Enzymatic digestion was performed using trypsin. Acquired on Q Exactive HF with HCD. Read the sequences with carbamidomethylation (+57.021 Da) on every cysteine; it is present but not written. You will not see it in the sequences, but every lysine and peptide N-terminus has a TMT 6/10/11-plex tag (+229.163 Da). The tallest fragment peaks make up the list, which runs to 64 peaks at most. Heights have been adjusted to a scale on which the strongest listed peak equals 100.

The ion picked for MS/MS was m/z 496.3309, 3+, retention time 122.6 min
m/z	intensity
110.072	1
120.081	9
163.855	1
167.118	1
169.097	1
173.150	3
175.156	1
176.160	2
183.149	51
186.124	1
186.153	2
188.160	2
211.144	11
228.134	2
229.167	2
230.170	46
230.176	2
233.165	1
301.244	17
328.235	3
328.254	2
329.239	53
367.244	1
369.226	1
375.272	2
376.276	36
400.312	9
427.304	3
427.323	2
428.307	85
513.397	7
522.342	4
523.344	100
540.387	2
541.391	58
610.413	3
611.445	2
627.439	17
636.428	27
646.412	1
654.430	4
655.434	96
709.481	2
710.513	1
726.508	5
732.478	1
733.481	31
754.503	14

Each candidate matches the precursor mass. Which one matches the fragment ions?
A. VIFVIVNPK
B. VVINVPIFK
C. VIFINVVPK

Chosen: B (VVINVPIFK).

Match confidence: 99%
Fragment annotation:
- y2+, 523.344
- b4+, 655.434
- b2+, 428.307
- b3+, 541.391
- b1+, 329.239
- int(PI-CO), 183.149
- tag ion, 230.170
- y1+, 376.276
- y4+, 733.481
- y3+, 636.428
- a1+, 301.244
- a4+, 627.439
- b5+, 754.503
- int(PI), 211.144
- imm(F), 120.081
- a2+, 400.312
- a3+, 513.397
- a5+, 726.508
- int(IN), 228.134
- y4++, 367.244